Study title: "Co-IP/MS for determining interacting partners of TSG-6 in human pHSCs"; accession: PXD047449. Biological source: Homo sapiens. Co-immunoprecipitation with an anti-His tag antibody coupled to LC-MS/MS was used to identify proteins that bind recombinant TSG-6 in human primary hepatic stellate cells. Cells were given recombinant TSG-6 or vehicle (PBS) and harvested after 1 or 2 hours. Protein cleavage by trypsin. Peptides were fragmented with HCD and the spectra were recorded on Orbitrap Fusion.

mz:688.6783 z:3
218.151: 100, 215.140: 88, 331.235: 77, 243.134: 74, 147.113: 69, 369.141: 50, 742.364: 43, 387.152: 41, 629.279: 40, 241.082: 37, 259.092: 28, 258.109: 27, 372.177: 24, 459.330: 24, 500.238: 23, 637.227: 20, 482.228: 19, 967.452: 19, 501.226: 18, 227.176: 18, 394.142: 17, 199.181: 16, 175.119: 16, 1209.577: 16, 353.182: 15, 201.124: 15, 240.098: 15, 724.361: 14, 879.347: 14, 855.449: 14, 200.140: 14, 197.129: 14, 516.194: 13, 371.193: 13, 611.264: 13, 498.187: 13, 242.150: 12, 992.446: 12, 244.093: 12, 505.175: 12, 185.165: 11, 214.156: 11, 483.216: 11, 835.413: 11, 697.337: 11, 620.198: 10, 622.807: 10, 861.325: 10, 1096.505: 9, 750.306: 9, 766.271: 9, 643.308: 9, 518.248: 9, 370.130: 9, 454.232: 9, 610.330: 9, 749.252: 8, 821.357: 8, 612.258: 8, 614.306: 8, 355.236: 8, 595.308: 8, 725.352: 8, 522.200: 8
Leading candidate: LEEEQIILEDQNC(triox)KLAK (80%)
Precursor neutral mass: 2063.013 Da
Matched peaks:
y1	147.113
internal II-CO	199.181
y2-H2O	200.140
y2-NH3	201.124
internal QI-CO	214.156
a2	215.140
y2	218.151
internal II	227.176
internal EQ-H2O	240.098
internal EE-H2O	241.082
internal QI	242.150
b2	243.134
internal DQ	244.093
internal EQ	258.109
internal EE	259.092
y3	331.235
internal EQI-H2O	353.182
internal QII	355.236
internal EEQ-H2O	369.141
internal EQI	371.193
b3	372.177
internal EEQ	387.152
internal NC(triox)K	394.142
y4	459.330
internal EEQI	500.238
b4	501.226
internal EEEQ	516.194
internal QNC(triox)K	522.200
y5	610.330
b5-H2O	611.264
b5-NH3	612.258
b5	629.279
y6	724.361
b6	742.364
b7	855.449
y8	967.452
y9	1096.505
y10	1209.577